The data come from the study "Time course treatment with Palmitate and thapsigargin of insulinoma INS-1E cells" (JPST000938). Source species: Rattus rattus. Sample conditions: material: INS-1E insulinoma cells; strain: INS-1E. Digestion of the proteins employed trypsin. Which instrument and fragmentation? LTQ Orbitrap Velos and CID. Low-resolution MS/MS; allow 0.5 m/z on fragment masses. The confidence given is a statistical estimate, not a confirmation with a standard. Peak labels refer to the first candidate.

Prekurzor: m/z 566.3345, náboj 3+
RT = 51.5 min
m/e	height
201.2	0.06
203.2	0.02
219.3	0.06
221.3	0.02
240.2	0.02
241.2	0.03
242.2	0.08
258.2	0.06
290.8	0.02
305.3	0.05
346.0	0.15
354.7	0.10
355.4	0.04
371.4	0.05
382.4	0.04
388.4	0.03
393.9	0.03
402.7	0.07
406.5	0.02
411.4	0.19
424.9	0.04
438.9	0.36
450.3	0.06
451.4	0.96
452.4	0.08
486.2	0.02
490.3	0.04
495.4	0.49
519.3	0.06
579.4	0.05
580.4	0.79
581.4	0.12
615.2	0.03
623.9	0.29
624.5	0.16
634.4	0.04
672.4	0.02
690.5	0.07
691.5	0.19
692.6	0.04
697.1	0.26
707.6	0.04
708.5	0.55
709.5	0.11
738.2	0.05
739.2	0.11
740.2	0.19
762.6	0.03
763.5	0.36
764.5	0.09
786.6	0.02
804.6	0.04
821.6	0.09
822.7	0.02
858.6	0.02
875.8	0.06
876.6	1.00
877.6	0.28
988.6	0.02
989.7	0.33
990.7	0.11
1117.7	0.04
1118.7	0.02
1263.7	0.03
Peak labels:
  290.8 y(2)^2
  354.7 y(3)^2
  382.4 b(4)^2
  406.5 b(1)
  411.4 y(4)^2
  438.9 b(5)^2
  451.4 y(1)
  452.4 y(1) iso1
  495.4 b(6)^2
  519.3 b(2)
  580.4 y(2)
  581.4 y(2) iso1
  623.9 b(8)^2
  634.4 b(3)
  690.5 y(3)-H2O
  691.5 y(3)-NH3
  692.6 y(3)-NH3 iso1
  708.5 y(3)
  709.5 y(3) iso1
  763.5 b(4)
  764.5 b(4) iso1
  804.6 y(4)-NH3
  821.6 y(4)
  822.7 y(4) iso1
  858.6 b(5)-H2O
  876.6 b(5)
  877.6 b(5) iso1
  989.7 b(6)
  990.7 b(6) iso1
  1117.7 b(7)
  1118.7 b(7) iso1
Rank 1: (+304.21)-TLDEILQEK(+304.21), probability 99%
PTMs: an iTRAQ 8-plex tag on the N-terminus and an iTRAQ 8-plex tag on K9; Molecular formula: C61[13C]14H129N17[15N]2O24; Mass error: -3.0 ppm; Cleavages seen: 8 of 8; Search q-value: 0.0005; Protein match: Cyclin-dependent kinase 11B (Cdk11b, D4A3G2); Residues whose order the peaks leave open: none